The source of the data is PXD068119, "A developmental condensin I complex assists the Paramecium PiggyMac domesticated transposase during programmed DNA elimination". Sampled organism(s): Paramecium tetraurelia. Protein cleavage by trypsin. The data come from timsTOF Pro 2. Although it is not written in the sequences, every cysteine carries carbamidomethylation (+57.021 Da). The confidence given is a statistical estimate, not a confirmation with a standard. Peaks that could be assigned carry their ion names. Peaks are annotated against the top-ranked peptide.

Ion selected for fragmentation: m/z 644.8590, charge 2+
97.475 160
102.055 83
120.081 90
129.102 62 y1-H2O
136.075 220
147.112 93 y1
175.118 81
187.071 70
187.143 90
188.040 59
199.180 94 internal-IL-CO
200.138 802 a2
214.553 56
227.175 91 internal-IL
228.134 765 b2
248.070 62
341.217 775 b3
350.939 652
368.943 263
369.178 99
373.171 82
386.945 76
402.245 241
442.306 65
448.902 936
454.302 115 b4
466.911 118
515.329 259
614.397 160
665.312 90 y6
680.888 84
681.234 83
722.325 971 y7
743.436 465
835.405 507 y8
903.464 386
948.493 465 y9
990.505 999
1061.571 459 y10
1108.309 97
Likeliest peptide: NILLLGSTDQSK (very strong, 99%)
PTMs: none
Molecular formula: C55H97N15O20
Precursor error: +0.0 ppm
Neutral mass: 1287.703 Da
Residues whose order the peaks leave open: N1-I2, S7-S11
Probably mixed in: EGISCEVINLR, 2+, precursor 645.33. Ions: 175.118 y1 | 187.071 b2 | 402.245 y3 | 515.329 y4 | 614.397 y5 | 743.436 y6 | 903.464 y7 | 990.505 y8